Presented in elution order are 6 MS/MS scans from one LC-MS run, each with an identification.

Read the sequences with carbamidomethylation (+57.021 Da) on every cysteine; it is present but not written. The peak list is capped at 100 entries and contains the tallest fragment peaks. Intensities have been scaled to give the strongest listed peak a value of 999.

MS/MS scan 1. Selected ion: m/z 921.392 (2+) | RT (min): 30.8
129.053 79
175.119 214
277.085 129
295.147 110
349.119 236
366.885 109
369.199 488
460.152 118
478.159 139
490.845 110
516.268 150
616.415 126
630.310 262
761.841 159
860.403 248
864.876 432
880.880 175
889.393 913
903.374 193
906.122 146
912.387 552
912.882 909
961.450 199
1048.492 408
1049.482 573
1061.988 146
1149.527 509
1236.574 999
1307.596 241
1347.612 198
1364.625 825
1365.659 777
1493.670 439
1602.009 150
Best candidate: NSM(+15.99)EGASTSTTENFGHR
Est. probability: 0.99
Alternative assignments: nothing close
Explained peaks: y1 175.119; y3 369.199; y4 516.268; y5 630.310; y7 860.403; y8 961.450; y9 1048.492; y10 1149.527; y11 1236.574; y12 1307.596; y13 1364.625; y14 1493.670; b3 349.119; b4 478.159; y2-17 295.147; b4-18 460.152; p-64^2 889.393; p-18^2 912.387; p-17^2 912.882; int. M(+15.99)E 277.085

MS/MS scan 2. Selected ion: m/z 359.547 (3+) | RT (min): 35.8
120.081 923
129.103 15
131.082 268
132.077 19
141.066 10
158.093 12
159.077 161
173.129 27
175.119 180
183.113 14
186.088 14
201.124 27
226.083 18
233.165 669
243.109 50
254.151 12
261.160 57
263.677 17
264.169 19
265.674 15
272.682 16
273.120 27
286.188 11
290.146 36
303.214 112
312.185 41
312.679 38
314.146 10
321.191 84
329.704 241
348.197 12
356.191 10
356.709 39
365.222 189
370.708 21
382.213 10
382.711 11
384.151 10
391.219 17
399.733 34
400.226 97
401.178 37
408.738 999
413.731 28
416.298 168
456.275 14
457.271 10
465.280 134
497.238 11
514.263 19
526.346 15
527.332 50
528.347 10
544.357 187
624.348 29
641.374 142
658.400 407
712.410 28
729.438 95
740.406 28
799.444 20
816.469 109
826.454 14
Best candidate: FISANQLKR
Est. probability: 0.99
Alternative assignments: nothing close
Explained peaks: y1 175.119; y2 303.214; y3 416.298; y4 544.357; y4^2 272.682; y5 658.400; y5^2 329.704; y6 729.438; y6^2 365.222; y7 816.469; y7^2 408.738; y8^2 465.280; b2 261.160; y1-17 158.093; y2-17 286.188; y4-18 526.346; y4-17 527.332; y4-17^2 264.169; y5-17 641.374; y5-17^2 321.191; y6-17 712.410; y6-17^2 356.709; y7-17 799.444; y7-18^2 399.733; y7-17^2 400.226; y8-18^2 456.275; a2 233.165; int. SA-28 131.082; int. SA-18 141.066; int. SA 159.077; int. IS-28 173.129; int. IS-18 183.113; int. AN 186.088; int. IS 201.124; int. NQ 243.109; int. SAN 273.120; int. ANQ 314.146; int. NQL 356.191; int. SANQ 401.178; Imm-F 120.081

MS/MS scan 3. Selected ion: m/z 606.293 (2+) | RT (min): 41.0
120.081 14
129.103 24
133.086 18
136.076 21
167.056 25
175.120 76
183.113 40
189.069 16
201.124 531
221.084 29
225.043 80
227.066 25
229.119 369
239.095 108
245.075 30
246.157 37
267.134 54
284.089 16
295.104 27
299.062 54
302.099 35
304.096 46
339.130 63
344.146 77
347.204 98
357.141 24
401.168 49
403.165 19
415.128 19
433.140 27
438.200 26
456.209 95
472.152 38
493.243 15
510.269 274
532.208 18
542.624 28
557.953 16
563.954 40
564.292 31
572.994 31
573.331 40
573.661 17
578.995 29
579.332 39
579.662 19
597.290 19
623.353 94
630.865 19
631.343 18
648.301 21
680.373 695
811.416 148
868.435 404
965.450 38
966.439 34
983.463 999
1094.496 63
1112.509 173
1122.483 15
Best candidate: VQ(+0.98)DGMGLYTAR
Est. probability: 0.99
Alternative assignments: nothing close
Explained peaks: y1 175.120; y2 246.157; y3 347.204; y4 510.269; y5 623.353; y6 680.373; y7 811.416; y8 868.435; y9 983.463; y10 1112.509; b2 229.119; b3 344.146; b4 401.168; b5 532.208; y4-17 493.243; y9-18 965.450; y10-18 1094.496; a2 201.124; p-18^2 597.290; int. GM 189.069; int. Q(+0.98)D 245.075; int. Q(+0.98)DG 302.099; int. DGM 304.096; int. Q(+0.98)DGM 433.140; Imm-Y 136.076

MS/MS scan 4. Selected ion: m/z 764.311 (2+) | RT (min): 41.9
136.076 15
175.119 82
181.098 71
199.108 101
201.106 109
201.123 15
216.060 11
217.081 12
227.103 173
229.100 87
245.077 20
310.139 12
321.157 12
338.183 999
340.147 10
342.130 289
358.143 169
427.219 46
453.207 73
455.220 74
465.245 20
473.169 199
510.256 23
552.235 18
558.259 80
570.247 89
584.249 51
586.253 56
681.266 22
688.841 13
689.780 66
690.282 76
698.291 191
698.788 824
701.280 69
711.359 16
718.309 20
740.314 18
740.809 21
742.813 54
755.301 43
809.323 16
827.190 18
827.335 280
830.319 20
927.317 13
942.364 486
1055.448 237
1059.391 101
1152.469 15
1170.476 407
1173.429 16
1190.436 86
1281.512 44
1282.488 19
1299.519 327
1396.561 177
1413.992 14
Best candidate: MPEDLDENMDYR
Est. probability: 0.99
Alternative assignments: nothing close
Explained peaks: y1 175.119; y2 338.183; y3 453.207; y4 584.249; y5 698.291; y6 827.335; y7 942.364; y8 1055.448; y9 1170.476; y10 1299.519; y11 1396.561; y11^2 698.788; b2 229.100; b3 358.143; b4 473.169; b5 586.253; b6 701.280; b7 830.319; b10 1190.436; y2-17 321.157; y5-17 681.266; y6-18 809.323; y9-18 1152.469; y10-18 1281.512; y10-17 1282.488; y11-18^2 689.780; y11-17^2 690.282; a2 201.106; a5 558.259; p-18^2 755.301; int. PE-28 199.108; int. ED-28 217.081; int. PE 227.103; int. ED 245.077; int. PED 342.130; Imm-Y 136.076

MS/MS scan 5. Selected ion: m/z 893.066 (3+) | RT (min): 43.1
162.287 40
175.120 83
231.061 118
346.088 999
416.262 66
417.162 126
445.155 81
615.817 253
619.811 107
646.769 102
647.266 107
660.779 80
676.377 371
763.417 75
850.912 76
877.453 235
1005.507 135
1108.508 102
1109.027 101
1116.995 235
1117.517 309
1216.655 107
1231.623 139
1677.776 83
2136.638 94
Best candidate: DDDVPADM(+15.99)VAEESGPGAQNSPYQLR
Est. probability: 0.90
Alternative assignments: nothing close
Explained peaks: y1 175.120; y3 416.262; y5 676.377; y6 763.417; y7 877.453; y8 1005.507; y11^2 615.817; y21^2 1116.995; b2 231.061; b3 346.088; b4 445.155; y21-17^2 1108.508; a4 417.162

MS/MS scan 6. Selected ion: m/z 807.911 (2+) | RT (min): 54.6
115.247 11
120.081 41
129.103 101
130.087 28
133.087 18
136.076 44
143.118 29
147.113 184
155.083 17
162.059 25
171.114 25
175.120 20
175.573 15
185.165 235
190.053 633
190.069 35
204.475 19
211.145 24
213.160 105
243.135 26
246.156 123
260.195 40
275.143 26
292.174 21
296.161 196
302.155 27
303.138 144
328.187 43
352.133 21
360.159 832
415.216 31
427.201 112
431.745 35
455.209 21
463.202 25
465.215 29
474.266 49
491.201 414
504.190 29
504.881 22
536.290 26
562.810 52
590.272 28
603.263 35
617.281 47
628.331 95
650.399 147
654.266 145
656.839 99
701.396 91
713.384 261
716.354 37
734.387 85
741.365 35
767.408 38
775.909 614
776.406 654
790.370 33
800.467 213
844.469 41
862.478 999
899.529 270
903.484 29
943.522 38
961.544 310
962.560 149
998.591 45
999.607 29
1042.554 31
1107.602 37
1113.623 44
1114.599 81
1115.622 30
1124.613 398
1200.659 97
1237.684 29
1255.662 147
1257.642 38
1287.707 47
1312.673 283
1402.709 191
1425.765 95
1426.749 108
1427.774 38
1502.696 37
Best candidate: (+42.01)-M(+15.99)LGMYVPDRFSLK
Est. probability: 0.99
Alternative assignments: nothing close
Explained peaks: y1 147.113; y2 260.195; y5 650.399; y7 862.478; y7^2 431.745; y8 961.544; y9 1124.613; y9^2 562.810; y10 1255.662; y10^2 628.331; y11 1312.673; y11^2 656.839; y12 1425.765; y12^2 713.384; b1 190.053; b2 303.138; b3 360.159; b4 491.201; b5 654.266; y1-18 129.103; y1-17 130.087; y7-18 844.469; b3-64 296.161; b4-64 427.201; a1 162.059; a2 275.143; a4 463.202; p-64^2 775.909; int. LG-28 143.118; int. LG 171.114; int. LGM 302.155; int. GMY 352.133; int. LGMY 465.215; Imm-F 120.081; Imm-Y 136.076; p-64^2 isotope 776.406

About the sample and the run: Source species: Homo sapiens. Proteolysis: trypsin. Fragmentation technique: HCD.